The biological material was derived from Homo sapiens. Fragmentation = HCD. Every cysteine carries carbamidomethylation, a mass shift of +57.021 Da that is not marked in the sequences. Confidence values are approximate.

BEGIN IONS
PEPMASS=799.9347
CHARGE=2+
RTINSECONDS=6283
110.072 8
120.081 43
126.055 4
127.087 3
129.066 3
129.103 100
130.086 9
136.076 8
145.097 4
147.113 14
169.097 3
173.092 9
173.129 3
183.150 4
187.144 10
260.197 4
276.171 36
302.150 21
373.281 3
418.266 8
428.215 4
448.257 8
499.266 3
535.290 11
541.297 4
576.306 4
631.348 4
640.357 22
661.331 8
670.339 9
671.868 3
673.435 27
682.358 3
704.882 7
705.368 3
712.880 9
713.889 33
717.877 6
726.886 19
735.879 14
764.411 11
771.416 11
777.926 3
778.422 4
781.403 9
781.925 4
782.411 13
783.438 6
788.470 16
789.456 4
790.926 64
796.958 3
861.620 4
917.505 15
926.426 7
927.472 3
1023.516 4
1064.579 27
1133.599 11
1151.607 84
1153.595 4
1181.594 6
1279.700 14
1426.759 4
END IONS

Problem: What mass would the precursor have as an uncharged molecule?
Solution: Subtract 1.00728 from the m/z and multiply the result by 2: 1597.855 Da.

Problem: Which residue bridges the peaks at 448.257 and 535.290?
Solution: gap=87.033; residue=serine (S); residue mass=87.032

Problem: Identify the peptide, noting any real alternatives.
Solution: ATFKSFEDRVGTIK
Confidence: secure, 99%

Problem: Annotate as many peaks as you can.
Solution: {"120.081": "imm F", "129.103": "y1-H2O", "130.086": "y1-NH3", "145.097": "a2", "147.113": "y1", "173.092": "b2", "260.197": "y2", "276.171": "internal-FK", "302.150": "b3-H2O", "418.266": "y4", "448.257": "b4", "535.290": "b5", "576.306": "y10++", "631.348": "y11-H2O++", "640.357": "y11++", "661.331": "b12-H2O++", "670.339": "b12++", "673.435": "y6", "682.358": "b6", "704.882": "y12-H2O++", "705.368": "y12-NH3++", "713.889": "y12++", "717.877": "b13-H2O++", "726.886": "b13++", "764.411": "y13++", "788.470": "y7", "790.926": "prec-H2O++", "917.505": "y8", "926.426": "b8", "1064.579": "y9", "1133.599": "y10-H2O", "1151.607": "y10", "1153.595": "a10", "1181.594": "b10", "1279.700": "y11", "1426.759": "y12"}

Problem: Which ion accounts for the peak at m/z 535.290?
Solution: The peak at m/z 535.290 belongs to b5, i.e. the first 5 residues (ATFKS), charge 1+.

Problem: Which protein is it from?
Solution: Tumor protein D54 (TPD52L2, O43399), residues 162 to 175.

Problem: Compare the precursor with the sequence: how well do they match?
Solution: The calculated m/z is 799.9305, so the error is +5.3 ppm.